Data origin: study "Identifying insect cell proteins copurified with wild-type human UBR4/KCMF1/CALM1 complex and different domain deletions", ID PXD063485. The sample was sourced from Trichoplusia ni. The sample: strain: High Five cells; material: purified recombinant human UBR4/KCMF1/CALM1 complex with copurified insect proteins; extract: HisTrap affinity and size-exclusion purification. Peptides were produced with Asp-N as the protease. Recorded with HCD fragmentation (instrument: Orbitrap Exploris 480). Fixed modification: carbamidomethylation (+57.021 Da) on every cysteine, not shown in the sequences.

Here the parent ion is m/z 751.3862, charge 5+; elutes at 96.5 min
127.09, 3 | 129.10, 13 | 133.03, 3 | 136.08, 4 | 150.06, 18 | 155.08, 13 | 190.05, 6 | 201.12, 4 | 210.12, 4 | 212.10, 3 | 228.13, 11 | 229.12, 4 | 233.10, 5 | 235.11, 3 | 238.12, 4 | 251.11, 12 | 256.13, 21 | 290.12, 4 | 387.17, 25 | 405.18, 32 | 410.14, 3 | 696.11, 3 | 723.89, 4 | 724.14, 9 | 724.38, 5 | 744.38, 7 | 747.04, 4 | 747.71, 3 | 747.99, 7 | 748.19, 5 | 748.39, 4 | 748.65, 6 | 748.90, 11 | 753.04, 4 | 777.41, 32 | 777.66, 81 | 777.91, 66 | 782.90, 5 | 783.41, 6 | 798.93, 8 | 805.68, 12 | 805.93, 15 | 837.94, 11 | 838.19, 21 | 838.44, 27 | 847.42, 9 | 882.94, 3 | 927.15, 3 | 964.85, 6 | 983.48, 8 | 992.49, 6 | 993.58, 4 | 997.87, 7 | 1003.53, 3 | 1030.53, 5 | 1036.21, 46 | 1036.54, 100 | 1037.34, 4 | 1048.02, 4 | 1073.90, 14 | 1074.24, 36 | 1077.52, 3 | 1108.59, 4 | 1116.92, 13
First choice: DLQRERINVYYNEASGGKYVPRAVLVDLEPGTM - highly likely
Modifications: none
Calculated monoisotopic mass: 3751.8992 Da
Precursor mass error: -1.2 ppm
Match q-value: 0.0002
Source protein: Tubulin beta chain (LOC113508948, A0A7E5X5Y1)
Position in protein: 41-73
Species: Trichoplusia ni
Precursor neutral mass: 3751.895 Da
Peak identities:
136.08 immonium Y
150.06 y1
201.12 a2
229.12 b2
233.10 y2-H2O
238.12 int PGT-H2O
251.11 y2
256.13 int PGT
290.12 y3-H2O
387.17 y4-H2O
405.18 y4
747.99 precursor-NH3^5+
748.19 precursor-NH3^5+ iso1
748.39 precursor-NH3^5+ iso2
748.90 y14^2+
753.04 b19^3+
782.90 b12^2+
847.42 b13^2+
882.94 b14^2+
927.15 b24^3+
964.85 b25^3+
983.48 b17^2+
997.87 b26^3+
1036.21 b27^3+
1036.54 b27^3+ iso1
1073.90 b28^3+
1074.24 b28^3+ iso1
1116.92 b29^3+